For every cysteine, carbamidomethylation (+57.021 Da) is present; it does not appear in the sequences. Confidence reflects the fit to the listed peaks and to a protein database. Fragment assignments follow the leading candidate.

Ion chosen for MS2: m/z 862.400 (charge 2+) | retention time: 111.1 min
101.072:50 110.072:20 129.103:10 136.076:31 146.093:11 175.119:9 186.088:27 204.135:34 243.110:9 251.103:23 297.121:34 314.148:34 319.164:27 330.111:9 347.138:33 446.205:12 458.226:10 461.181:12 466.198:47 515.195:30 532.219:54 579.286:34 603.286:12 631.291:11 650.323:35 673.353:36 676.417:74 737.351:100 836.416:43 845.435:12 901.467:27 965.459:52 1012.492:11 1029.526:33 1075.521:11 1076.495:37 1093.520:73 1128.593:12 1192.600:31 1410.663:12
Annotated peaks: 204.135 (y2), 319.164 (y3), 466.198 (y4), 579.286 (y5), 650.323 (y6), 737.351 (y7), 836.416 (y8), 965.459 (y9), 1093.520 (y10), 1192.600 (y11), 1410.663 (y12), 186.088 (b2), 314.148 (b3), 532.219 (b4), 631.291 (b5), 129.103 (y1-H2O), 673.353 (y7-CH4SO), 901.467 (y9-CH4SO), 1029.526 (y10-CH4SO), 1075.521 (y10-H2O), 1076.495 (y10-NH3), 1128.593 (y11-CH4SO), 297.121 (b3-NH3), 515.195 (b4-NH3), 243.110 (internal-NQ), 347.138 (internal-QW[+31.9898]), 446.205 (internal-QW[+31.9898]V), 461.181 (internal-NQW[+31.9898]), 101.072 (imm(Q))
Putative IDs:
#1 ANQW[+31.9898]VQEVSALM[+15.9949]DGK, probability 90%
Modifications: dioxidation on W4 and oxidation on M12; Bond coverage: 12 of 14; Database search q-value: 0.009; Source protein: Alanine--tRNA ligase (AARS1, A0A8V0ZSD4); Organism: Gallus gallus

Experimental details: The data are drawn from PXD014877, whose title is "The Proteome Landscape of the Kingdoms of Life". Sample conditions: organism: Gallus gallus; fraction: high-pH fraction 7. Protein digestion was performed with trypsin. Mass spectrometer: Q Exactive. Fragmentation method: HCD.